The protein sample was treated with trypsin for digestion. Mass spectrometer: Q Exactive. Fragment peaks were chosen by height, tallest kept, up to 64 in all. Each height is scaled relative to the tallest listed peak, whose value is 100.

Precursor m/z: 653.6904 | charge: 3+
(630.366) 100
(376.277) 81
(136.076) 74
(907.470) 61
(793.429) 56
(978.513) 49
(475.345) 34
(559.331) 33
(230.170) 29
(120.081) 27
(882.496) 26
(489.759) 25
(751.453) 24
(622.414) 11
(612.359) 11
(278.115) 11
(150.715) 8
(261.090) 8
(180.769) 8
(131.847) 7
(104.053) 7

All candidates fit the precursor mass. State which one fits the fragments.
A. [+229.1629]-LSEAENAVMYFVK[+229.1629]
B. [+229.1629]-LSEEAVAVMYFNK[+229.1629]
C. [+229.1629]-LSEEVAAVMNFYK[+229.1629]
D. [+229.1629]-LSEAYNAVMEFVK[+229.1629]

Result: D, [+229.1629]-LSEAYNAVMEFVK[+229.1629]. Tally of matched b and y ions: 5 for A, 2 for B, 2 for C and 10 for D.

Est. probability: 99%
Peaks accounted for: imm. M (104.053); imm. F (120.081); imm. Y (136.076); cleaved tag (230.170); internal-ME (261.090); internal-YN (278.115); y_1 (376.277); y_2 (475.345); b_3 (559.331); b_4-H2O (612.359); y_3 (622.414); b_4 (630.366); y_4 (751.453); b_5 (793.429); y_5 (882.496); b_6 (907.470); b_7 (978.513)